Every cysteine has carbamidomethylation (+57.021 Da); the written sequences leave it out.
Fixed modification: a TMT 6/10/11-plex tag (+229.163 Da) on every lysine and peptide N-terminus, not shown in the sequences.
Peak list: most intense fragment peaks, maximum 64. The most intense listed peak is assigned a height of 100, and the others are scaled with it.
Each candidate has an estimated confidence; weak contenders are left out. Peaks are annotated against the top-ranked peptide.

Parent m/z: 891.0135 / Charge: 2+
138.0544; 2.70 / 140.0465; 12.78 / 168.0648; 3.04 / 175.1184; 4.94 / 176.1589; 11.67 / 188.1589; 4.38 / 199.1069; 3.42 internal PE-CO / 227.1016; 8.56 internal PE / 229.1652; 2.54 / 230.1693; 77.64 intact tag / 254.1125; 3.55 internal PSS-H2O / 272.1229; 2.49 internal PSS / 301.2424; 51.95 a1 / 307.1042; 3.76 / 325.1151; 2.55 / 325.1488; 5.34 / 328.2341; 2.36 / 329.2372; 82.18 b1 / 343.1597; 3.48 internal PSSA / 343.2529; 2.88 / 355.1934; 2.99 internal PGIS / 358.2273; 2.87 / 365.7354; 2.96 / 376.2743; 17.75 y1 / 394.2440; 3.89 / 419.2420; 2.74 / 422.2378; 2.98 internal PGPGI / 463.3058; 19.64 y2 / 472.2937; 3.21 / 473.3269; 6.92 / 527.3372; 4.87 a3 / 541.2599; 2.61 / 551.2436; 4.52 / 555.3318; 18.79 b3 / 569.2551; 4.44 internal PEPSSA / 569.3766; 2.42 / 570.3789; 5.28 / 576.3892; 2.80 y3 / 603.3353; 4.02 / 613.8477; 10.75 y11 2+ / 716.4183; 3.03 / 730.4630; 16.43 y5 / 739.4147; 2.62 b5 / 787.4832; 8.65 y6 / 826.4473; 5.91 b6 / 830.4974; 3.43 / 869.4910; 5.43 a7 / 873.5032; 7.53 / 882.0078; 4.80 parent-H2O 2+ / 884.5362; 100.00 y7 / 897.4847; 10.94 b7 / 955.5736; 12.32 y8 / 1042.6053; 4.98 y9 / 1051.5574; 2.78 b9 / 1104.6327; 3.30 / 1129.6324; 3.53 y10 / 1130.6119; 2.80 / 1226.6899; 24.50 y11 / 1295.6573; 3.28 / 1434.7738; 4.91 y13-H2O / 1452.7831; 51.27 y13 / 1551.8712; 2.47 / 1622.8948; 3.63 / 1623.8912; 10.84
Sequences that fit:
1. VPEPSSAPGPGISK (secure, 99%)
Mods: only the fixed ones
Precursor mass error: -0.7 ppm
Bond coverage: 11 of 13
Order not shown by the fragments: P2-E3, P10-G11

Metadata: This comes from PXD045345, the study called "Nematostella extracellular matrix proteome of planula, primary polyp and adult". Sample species: Nematostella vectensis. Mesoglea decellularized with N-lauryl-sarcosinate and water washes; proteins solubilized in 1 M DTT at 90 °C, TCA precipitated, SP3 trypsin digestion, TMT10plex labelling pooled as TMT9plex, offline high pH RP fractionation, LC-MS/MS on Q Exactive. Conditions of this sample: material: decellularized mesoglea (extracellular matrix). The peptides come from proteins digested with trypsin. The spectra were recorded on Q Exactive.